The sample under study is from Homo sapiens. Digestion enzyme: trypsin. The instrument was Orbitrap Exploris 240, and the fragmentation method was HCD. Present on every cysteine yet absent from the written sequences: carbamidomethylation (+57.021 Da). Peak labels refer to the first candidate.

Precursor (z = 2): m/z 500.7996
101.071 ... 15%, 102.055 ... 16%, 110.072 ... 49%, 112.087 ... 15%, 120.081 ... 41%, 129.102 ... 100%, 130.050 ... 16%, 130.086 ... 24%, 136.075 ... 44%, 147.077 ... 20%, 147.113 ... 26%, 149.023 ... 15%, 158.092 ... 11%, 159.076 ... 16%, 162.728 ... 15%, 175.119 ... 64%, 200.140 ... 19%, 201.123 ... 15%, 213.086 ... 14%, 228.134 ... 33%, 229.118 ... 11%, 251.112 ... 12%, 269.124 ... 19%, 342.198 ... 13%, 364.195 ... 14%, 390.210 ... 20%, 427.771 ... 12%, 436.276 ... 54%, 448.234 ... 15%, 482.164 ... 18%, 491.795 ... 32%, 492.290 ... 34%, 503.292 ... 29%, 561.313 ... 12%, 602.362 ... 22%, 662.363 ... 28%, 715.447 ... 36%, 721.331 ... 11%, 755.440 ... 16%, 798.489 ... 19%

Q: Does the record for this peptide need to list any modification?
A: No, none to report.

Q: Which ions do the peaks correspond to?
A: y1 +R 175.119, y4 +GSA 390.210, y5 +L 503.292, y6 +V 602.362, y7 +L 715.447, y8++ +R 436.276, b7 755.440, y1-NH3 158.092, b2-NH3 269.124, a1 102.055, parent-H2O++ 491.795, parent-NH3++ 492.290, imm. R-NH3 112.087

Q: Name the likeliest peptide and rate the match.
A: ERLVLGSAR
Conf.: 99%

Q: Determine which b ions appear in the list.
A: b7.